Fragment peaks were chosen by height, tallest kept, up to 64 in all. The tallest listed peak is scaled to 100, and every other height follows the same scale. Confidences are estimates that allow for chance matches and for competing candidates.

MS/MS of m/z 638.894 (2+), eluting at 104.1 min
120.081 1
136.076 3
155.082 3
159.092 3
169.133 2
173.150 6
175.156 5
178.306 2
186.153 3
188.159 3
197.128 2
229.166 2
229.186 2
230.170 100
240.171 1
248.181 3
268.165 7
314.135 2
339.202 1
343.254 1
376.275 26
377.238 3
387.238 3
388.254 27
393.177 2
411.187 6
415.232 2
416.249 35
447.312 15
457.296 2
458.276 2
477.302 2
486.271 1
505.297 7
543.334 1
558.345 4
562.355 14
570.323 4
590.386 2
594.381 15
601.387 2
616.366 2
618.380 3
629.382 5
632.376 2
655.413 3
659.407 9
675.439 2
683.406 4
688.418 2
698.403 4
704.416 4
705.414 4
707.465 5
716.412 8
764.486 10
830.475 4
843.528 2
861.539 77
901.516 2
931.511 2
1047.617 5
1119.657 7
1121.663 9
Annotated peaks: y1 +K[+229.1629] 376.275, y2 +A 447.312, y3 +F 594.381, y4 +L 707.465, y5 +G 764.486, y6 +P 861.539, b1 +[+229.1629]-W 416.249, b3 +PG 570.323, b4 +L 683.406, b5 +F 830.475, b6 +A 901.516, a1 388.254, a4 655.413, PG internal 155.082, PGL internal 268.165, PGLF internal 415.232, PGLFA internal 486.271, imm. F 120.081, imm. W 159.092, whole tag 230.170
Proposed peptide: [+229.1629]-WPGLFAK[+229.1629]
Confidence in the match: 99%
Modified residues: a TMT 6/10/11-plex tag on the N-terminus and a TMT 6/10/11-plex tag on K7
Intensity explained: 69%
Protein match: Large ribosomal subunit protein P1 (Rplp1, P47955)
Protein positions: 43-49
Precursor neutral mass: 1275.773 Da

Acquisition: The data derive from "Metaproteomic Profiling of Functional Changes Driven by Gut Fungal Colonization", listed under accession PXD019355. Material from Mus musculus was analysed. Gnotobiotic mice were colonized with a bacterial consortium, a fungal consortium, both, or kept germ-free to study how gut fungi change the host proteome. Jejunal tissue was analysed with TMT 6-plex labelling, with several samples mixed in each run. Recorded for this sample: material: jejunal tissue. Digest: trypsin. For these measurements the instrument was Orbitrap Fusion Lumos and fragmentation was done by HCD.